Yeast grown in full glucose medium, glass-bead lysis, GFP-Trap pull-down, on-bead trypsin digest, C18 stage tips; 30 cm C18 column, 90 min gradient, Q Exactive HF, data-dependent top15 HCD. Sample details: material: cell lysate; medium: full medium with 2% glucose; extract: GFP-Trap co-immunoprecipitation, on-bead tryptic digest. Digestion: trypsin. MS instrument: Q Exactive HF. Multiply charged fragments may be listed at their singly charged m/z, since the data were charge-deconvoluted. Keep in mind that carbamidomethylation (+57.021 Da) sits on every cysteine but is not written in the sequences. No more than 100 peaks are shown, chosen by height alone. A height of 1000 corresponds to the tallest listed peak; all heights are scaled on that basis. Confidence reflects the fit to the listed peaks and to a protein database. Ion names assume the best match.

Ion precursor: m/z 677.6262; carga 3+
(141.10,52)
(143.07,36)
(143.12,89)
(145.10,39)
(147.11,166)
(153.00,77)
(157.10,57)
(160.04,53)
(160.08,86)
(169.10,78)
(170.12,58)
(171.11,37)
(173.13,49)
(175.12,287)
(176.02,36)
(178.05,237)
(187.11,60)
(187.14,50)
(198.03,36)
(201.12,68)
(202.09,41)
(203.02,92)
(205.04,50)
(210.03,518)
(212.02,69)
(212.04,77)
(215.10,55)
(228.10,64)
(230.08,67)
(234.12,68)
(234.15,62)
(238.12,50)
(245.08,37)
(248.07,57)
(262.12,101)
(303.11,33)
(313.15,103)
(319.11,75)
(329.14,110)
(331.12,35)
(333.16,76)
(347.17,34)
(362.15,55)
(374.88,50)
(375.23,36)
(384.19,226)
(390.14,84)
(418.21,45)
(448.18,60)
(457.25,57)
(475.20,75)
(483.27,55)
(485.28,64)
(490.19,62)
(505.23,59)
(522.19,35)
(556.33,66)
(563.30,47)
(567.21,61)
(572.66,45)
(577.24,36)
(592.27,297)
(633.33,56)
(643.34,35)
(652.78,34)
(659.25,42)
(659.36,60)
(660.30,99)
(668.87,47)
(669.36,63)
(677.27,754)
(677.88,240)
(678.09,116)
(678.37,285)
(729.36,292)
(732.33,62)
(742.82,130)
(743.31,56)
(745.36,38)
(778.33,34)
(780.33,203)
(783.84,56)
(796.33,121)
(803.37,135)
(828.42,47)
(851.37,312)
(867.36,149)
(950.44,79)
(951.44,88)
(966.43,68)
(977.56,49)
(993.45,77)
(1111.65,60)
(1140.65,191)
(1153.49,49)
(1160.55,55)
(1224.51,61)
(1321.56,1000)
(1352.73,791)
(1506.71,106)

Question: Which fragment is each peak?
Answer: y1 (147.11), a2 (187.11), b2 (215.10), b3 (329.14), y9++ (577.24), y11-NH3++ (652.78), y12++ (742.82), y12++ isotope (743.31), y13++ (778.33), y8 (993.45), y9 (1153.49), y10 (1224.51), y11 (1321.56)

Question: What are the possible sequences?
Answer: VDNFAYPACSNENCNKK (99%)

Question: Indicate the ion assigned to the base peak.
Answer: m/z 1321.56 is labelled y11, which refers to the last 11 residues (PACSNENCNKK), charge 1+.

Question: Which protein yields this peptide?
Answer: Replication factor A protein 1 (RFA1, P22336, Saccharomyces cerevisiae), residues 478 to 494.

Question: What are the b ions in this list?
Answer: b2 and b3.